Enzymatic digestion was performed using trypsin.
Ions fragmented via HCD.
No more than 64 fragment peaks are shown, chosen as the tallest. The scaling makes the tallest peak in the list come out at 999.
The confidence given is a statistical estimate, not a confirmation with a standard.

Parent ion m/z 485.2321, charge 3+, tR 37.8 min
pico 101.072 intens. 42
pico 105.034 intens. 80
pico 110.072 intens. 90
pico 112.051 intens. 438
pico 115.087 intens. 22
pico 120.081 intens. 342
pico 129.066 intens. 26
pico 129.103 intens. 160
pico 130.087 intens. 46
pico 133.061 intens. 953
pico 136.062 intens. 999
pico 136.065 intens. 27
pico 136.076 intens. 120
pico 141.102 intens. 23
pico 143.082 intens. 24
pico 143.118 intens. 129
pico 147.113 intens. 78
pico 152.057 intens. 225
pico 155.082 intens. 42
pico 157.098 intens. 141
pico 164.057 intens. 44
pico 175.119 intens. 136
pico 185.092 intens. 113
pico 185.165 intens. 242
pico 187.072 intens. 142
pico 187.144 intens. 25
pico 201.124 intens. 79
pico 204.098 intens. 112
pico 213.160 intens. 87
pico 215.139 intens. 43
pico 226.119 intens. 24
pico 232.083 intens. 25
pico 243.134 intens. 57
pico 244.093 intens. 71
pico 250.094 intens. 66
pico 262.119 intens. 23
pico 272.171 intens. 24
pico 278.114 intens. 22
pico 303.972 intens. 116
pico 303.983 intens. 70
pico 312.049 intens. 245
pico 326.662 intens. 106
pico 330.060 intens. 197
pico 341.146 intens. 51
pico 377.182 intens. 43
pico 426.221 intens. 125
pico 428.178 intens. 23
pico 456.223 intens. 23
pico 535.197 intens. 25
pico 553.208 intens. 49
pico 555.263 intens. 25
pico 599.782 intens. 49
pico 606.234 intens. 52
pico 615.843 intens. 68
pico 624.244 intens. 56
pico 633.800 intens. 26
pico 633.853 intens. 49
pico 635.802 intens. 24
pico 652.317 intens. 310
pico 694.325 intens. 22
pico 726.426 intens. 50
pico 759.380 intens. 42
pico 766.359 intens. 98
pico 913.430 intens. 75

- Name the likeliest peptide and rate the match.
  SPAGDIFNPEHNR
Reliability: high, 99%

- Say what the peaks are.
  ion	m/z
y1	175.12
y3	426.22
y4	555.26
y5	652.32
y5^2+	326.66
y6	766.36
y7	913.43
y10^2+	599.78
y12^3+	456.22
b2	185.09
b5	428.18
a2	157.10
internal PAG	226.12
internal AGD	244.09
internal NPE	341.15
imm(H)	110.07
imm(F)	120.08